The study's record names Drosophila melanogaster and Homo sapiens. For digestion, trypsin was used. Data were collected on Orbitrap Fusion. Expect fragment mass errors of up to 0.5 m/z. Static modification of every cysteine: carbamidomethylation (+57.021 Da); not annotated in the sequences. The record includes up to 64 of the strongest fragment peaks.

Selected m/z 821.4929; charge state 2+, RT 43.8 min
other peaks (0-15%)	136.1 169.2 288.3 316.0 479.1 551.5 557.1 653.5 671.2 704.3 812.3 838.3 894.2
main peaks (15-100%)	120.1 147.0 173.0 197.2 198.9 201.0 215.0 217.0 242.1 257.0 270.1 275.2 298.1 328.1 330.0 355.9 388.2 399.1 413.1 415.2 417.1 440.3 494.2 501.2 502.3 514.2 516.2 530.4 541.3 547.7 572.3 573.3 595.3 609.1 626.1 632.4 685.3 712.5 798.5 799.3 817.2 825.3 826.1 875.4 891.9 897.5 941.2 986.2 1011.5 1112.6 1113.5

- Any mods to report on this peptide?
  Negative.

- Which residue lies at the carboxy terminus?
  It is lysine (K).

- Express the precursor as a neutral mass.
  1640.971 Da. Working: subtract the proton mass 1.00728 from the m/z, then multiply by 2.

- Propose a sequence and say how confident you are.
  SLSELTNVILALLQK (confidence 99%)

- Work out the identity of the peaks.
  147.0: y1 +K, 275.2: y2 +Q, 388.2: y3 +L, 501.2: y4 +L, 572.3: y5 +A, 685.3: y6 +L, 798.5: y7 +I, 897.5: y8 +V, 1011.5: y9 +N, 1112.6: y10 +T, 201.0: b2 +SL, 417.1: b4 +SE, 257.0: y2-H2O, 270.1: b3-H2O, 399.1: b4-H2O, 173.0: a2, 812.3: precursor-H2O++, 573.3: y5 isotope, 799.3: y7 isotope, 1113.5: y10 isotope

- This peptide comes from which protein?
  Protein claret segregational (ncd, P20480, Drosophila melanogaster), residues 602 to 616.